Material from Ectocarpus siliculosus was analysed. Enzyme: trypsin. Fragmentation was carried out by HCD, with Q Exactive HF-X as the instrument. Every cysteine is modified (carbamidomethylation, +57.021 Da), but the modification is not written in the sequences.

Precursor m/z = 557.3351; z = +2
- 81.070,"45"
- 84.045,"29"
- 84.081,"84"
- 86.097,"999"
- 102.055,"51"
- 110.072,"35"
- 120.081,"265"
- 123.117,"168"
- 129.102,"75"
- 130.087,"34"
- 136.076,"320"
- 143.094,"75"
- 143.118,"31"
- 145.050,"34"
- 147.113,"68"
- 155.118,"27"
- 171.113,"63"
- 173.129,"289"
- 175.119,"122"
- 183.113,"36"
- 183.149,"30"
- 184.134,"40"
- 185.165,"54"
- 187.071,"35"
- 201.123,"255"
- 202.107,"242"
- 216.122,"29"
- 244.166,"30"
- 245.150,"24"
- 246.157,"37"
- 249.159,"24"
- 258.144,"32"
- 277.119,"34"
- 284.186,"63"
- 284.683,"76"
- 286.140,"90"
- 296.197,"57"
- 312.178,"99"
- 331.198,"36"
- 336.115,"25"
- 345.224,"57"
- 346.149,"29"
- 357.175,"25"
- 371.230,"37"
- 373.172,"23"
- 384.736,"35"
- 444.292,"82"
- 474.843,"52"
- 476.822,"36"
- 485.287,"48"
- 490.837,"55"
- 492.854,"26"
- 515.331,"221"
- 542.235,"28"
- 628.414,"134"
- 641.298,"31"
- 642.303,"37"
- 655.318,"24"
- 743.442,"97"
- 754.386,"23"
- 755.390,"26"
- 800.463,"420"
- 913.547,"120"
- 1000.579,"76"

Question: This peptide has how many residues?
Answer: 11 residues in total.

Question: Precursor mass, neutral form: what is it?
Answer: 1112.656 Da = 2 × (m/z − 1.00728).

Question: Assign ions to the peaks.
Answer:
imm. L/I	86.097
y8	800.463
a2	173.129
b2	201.123
y5	515.331
y6	628.414
y1	175.119
y9	913.547
y7	743.442
int IGD	286.140
y4	444.292
y10	1000.579
int IG	171.113
y3	345.224
b3-18	296.197
b4	371.230
y2	246.157
b2-18	183.113
int SIG	258.144
int IG-28	143.118
int GDIA	357.175
int SIGD	373.172

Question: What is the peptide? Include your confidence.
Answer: LSIGDIAVVAR - 99%

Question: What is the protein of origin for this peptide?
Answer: Glutathione S-transferase (GST, D8LK37), residues 150 to 160.

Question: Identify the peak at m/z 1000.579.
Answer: m/z: 1000.579 | Ion: y10 | Description: the last 10 residues (SIGDIAVVAR), charge 1+

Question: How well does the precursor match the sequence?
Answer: The calculated value is m/z 557.3350, and the resulting error is +0.3 ppm.